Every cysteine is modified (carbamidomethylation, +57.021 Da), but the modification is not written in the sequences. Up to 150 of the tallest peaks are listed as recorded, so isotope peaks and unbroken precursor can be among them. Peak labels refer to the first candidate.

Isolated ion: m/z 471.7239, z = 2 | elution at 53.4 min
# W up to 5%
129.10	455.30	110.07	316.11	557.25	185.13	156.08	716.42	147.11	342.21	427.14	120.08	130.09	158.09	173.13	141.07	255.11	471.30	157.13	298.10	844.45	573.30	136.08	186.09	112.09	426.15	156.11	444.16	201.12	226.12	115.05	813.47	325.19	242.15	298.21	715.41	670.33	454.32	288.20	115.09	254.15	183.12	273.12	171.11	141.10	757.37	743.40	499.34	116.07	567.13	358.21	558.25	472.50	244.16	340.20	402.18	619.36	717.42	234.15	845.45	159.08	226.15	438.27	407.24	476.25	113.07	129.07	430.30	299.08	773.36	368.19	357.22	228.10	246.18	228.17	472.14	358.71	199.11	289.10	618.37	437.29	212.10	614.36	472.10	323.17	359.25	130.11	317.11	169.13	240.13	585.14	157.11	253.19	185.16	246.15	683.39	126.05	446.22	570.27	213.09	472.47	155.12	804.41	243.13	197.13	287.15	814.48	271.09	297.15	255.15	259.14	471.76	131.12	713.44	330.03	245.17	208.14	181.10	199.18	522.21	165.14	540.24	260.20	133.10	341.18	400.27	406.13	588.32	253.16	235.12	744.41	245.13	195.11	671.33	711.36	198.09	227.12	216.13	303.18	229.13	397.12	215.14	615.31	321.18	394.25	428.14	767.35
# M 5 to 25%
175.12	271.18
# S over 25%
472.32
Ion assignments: y1+ +H = 156.08; y2+ +C = 316.11; y3+ +Q = 444.16; y4+ +I = 557.25; y5+ +I = 670.33; y6+ +S = 757.37; b2+ +GG = 115.05; b3+ +A = 186.09; b4+ +S = 273.12; y2-H2O+ = 298.10; y3-H2O+ = 426.15; y3-NH3+ = 427.14; b4-H2O+ = 255.11; b5-H2O+ = 368.19; a3+ = 158.09; a4+ = 245.13; IQC internal = 402.18; imm H = 110.07; y2+ isotope = 317.11; y3-NH3+ isotope = 428.14; y4+ isotope = 558.25; y5+ isotope = 671.33
Possible peptides:
  GGASIIQCH	99%
Calculated monoisotopic mass: 941.4389 Da
Mass error: -6.0 ppm
Matched intensity: 12%
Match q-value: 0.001
Taxon: Mus musculus
Precursor neutral mass: 941.433 Da
Cleavage: one end was not made by the enzyme

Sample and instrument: The sample comes from Mus musculus. enzyme=trypsin. Instrument: Orbitrap Exploris 480; fragmentation: HCD.